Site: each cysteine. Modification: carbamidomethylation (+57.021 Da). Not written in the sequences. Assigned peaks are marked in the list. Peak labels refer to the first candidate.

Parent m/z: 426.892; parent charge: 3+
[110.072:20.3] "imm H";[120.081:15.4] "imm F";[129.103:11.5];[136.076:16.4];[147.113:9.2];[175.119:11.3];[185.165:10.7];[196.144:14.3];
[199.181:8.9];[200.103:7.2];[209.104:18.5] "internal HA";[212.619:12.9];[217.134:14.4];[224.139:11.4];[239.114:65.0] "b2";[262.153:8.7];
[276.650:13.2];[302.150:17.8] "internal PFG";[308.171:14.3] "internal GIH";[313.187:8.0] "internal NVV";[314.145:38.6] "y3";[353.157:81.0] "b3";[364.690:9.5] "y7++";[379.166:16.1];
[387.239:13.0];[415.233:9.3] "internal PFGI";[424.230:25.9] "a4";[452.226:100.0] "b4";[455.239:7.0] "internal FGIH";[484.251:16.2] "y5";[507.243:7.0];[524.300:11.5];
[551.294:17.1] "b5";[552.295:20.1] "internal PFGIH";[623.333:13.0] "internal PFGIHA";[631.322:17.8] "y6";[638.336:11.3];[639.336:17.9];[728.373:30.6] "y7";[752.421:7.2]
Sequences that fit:
  THNVVPFGIHAS: almost certain, 99%
Formula: C58H87N17O16; Matched intensity: 70%; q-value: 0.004; Source protein: Carbon monoxide dehydrogenase/acetyl-CoA synthase subunit beta (P27989); Taxon: Moorella thermoacetica; Neutral mass: 1277.654 Da

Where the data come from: The material is from Moorella thermoacetica ATCC 39073. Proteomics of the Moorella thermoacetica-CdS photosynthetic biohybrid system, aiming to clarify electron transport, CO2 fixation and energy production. Sample conditions: strain: ATCC 39073. Peptides were produced with trypsin as the protease. Fragment spectra were generated by HCD and measured on Orbitrap Fusion Lumos.